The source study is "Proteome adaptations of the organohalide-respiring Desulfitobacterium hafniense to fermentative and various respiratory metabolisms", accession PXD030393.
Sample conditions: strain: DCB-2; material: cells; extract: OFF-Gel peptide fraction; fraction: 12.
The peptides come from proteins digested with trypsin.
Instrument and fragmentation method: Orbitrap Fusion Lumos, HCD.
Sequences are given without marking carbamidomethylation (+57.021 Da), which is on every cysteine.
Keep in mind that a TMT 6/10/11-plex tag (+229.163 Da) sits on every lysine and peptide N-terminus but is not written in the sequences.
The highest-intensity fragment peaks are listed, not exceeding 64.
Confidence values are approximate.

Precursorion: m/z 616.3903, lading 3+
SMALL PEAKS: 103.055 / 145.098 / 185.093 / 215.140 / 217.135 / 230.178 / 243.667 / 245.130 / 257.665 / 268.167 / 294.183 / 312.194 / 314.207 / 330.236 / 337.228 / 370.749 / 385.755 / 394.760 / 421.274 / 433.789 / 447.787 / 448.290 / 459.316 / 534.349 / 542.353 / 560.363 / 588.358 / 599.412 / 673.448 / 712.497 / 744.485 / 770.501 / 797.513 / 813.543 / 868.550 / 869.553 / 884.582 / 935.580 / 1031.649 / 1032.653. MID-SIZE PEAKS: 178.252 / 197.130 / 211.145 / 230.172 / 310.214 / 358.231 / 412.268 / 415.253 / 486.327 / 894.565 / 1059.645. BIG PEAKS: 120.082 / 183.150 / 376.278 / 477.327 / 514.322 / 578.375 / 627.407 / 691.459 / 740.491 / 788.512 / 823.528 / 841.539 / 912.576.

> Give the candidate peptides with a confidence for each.
QGVLLTAFPLTTK
Confidence: confident, 99%

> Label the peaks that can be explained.
120.08 immonium F
183.15 int(PL-CO)
197.13 int(LT-H2O)
211.15 int(PL)
215.14 int(LT)
217.14 int(FP-CO)
230.17 whole tag
245.13 int(FP)
294.18 int(PLT-H2O)
312.19 int(PLT)
330.24 a1
337.23 y4-H2O 2+
358.23 b1
376.28 y1
385.76 y5-H2O 2+
394.76 y5 2+
415.25 b2
459.32 y2-H2O
477.33 y2
486.33 a3
514.32 b3
560.36 y3-H2O
578.38 y3
599.41 a4
627.41 b4
673.45 y4-H2O
691.46 y4
712.50 a5
740.49 b5
770.50 y5-H2O
788.51 y5
813.54 a6
823.53 b6-H2O
841.54 b6
884.58 a7
894.57 b7-H2O
912.58 b7
935.58 y6
1031.65 a8
1032.65 a8 M+1
1059.65 b8

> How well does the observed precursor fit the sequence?
Compared with the calculated m/z (616.3851), the error amounts to +8.5 ppm.

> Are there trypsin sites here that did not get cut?
The peptide contains none.